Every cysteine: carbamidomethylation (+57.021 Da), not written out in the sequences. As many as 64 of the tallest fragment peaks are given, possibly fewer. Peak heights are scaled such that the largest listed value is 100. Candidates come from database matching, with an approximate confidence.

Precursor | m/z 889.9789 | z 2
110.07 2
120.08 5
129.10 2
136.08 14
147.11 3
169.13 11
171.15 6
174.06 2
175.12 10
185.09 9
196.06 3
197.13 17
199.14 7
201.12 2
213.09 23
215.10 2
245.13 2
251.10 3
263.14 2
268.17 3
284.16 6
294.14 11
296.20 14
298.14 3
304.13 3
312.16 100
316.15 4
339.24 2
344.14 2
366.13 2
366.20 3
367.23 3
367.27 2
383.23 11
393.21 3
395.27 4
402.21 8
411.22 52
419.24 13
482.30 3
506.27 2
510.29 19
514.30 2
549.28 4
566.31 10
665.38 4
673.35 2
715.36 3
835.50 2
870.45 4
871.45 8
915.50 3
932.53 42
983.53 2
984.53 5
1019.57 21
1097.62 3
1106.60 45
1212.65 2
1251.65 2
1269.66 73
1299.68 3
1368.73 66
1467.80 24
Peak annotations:
175.12	y1
419.24	y3
566.31	y4
665.38	y5
932.53	y8
1019.57	y9
1106.60	y10
1269.66	y11
1368.73	y12
1467.80	y13
213.09	b2
312.16	b3
411.22	b4
510.29	b5
673.35	b6
402.21	y3-NH3
549.28	y4-NH3
915.50	y8-NH3
1251.65	y11-H2O
294.14	b3-H2O
393.21	b4-H2O
185.09	a2
284.16	a3
383.23	a4
482.30	a5
169.13	int. PV-CO
171.15	int. VV-CO
197.13	int. PV
199.14	int. VV
245.13	int. FP
251.10	int. YS
263.14	int. VY
268.17	int. PGL
296.20	int. PVV
367.23	int. PGLV
395.27	int. PVVV
514.30	int. PGLVF
120.08	F immonium
136.08	Y immonium
Proposed peptide: DPVVVYSSPGLVFPFR
Match confidence: high
Monoisotopic mass: 1777.9403 Da
Matched intensity: 90%
Bond coverage: 11 of 15
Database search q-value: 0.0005
Residues whose order the peaks leave open: D1-P2, P9-L11, P14-F15

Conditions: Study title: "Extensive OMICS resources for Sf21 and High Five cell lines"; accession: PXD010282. Species listed for the study: Spodoptera frugiperda and Trichoplusia ni. Proteins were subjected to digestion with trypsin. Processing: isotope clusters collapsed and converted to charge 1; other peaks left as measured.